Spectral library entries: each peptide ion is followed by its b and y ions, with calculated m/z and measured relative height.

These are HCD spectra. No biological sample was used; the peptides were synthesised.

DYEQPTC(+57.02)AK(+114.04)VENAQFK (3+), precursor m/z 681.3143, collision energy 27
147.113 4 y1+
279.098 22 b2+
294.181 6 y2+
408.140 13 b3+
422.240 2 y3+
493.277 2 y4+
536.199 2 b4+
539.288 4 y8++
574.807 2 y9++
604.256 1 b9++
607.320 8 y5+
653.790 1 b10++
654.822 9 y10++
705.346 6 y11++
736.362 17 y6+
753.872 100 y12++
817.901 3 y13++
835.431 17 y7+
882.423 8 y14++
1077.569 6 y8+
1148.606 4 y9+
1308.636 3 y10+
1409.684 1 y11+
1506.737 2 y12+

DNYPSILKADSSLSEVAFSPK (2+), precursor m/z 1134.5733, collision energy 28
230.077 15 b2+
244.166 28 y2+
331.198 16 y3+
393.140 11 b3+
478.266 7 y4+
549.303 14 y5+
648.372 8 y6+
690.309 8 b6+
864.446 8 y8+
938.507 100 y18++
1002.525 12 b9+
1020.038 18 y19++
1077.060 28 y20++
1117.552 11 b10+
1151.594 16 y11+
1266.621 19 y12+
1337.658 43 y13+
1465.753 29 y14+
1578.837 29 y15+
1719.844 10 b16+

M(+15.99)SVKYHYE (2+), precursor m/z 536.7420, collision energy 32
148.060 14 y1+
235.075 35 b2+
311.124 100 y2+
334.143 34 b3+
381.684 25 b6++
419.708 14 y6++
448.183 58 y3+
463.224 35 y7++
611.246 56 y4+
625.301 19 b5+
739.341 82 y5+
762.360 66 b6+
838.409 44 y6+
925.441 21 y7+